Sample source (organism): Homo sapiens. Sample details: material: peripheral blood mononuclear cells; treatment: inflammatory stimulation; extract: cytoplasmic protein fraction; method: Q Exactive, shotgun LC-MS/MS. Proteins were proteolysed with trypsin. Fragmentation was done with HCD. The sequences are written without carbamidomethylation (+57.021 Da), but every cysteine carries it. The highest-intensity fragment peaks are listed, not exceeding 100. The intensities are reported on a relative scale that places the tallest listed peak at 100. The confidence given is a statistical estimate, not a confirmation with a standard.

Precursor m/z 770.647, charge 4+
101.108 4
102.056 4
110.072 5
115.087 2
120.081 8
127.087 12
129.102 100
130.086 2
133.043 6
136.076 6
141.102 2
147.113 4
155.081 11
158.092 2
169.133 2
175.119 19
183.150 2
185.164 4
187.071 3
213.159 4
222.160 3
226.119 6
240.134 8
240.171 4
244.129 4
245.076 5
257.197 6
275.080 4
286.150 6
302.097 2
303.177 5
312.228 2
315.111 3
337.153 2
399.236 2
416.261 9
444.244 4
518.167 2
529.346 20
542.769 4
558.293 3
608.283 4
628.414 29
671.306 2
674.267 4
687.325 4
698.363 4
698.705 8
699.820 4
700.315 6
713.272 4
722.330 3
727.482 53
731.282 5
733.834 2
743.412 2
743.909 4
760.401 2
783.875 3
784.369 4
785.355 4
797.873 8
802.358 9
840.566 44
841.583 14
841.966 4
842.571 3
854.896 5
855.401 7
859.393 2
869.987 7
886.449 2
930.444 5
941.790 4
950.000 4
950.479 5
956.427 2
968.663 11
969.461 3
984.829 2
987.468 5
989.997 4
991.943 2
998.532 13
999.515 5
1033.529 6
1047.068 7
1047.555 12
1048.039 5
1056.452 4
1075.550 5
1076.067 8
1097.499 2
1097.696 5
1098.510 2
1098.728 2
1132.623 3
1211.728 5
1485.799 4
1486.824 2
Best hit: KKGEDEDKGPPCGPVNCNEKIVVLLQR [high]
PTMs: only the fixed ones
Calculated mass: 3078.5590 Da
Intensity explained: 74%
Cleavages seen: 22 of 26
Source protein: Proteasome activator complex subunit 1 (PSME1, Q06323)
Observed mass: 3078.559 Da
Stretches of unproven order: G3-D5, P14-V15
Peak assignments: 175.119 -> y1 | 303.177 -> y2 | 416.261 -> y3 | 529.346 -> y4 | 628.414 -> y5 | 727.482 -> y6 | 840.566 -> y7 | 968.663 -> y8 | 1097.696 -> y9 | 1211.728 -> y10 | 1485.799 -> y12 | 743.412 -> y12(2+) | 869.987 -> y15(2+) | 950.000 -> y16(2+) | 998.532 -> y17(2+) | 1047.068 -> y18(2+) | 698.363 -> y18(3+) | 1075.550 -> y19(2+) | 941.790 -> y25(3+) | 257.197 -> b2 | 129.102 -> b2(2+) | 558.293 -> b5 | 687.325 -> b6 | 802.358 -> b7 | 930.444 -> b8 | 987.468 -> b9 | 542.769 -> b10(2+) | 671.306 -> b12(2+) | 699.820 -> b13(2+) | 797.873 -> b15(2+) | 854.896 -> b16(2+) | 991.943 -> b18(2+) | 1056.452 -> b19(2+) | 158.092 -> y1-17 | 286.150 -> y2-17 | 399.236 -> y3-17 | 989.997 -> y17-17(2+) | 240.171 -> b2-17 | 969.461 -> b9-18 | 101.108 -> a1 | 127.087 -> internal-GP-28 | 155.081 -> internal-GP | 185.164 -> internal-IV-28 | 187.071 -> internal-GE | 213.159 -> internal-IV | 244.129 -> internal-DK | 245.076 -> internal-ED | 275.080 -> internal-NC | 302.097 -> internal-GED | 312.228 -> internal-IVV | 315.111 -> internal-PCG | 518.167 -> internal-NCNE | 608.283 -> internal-PPCGPV | 102.056 -> imm(E) | 133.043 -> imm(C(cam)) | 700.315 -> b13(2+) 13C | 855.401 -> b16(2+) 13C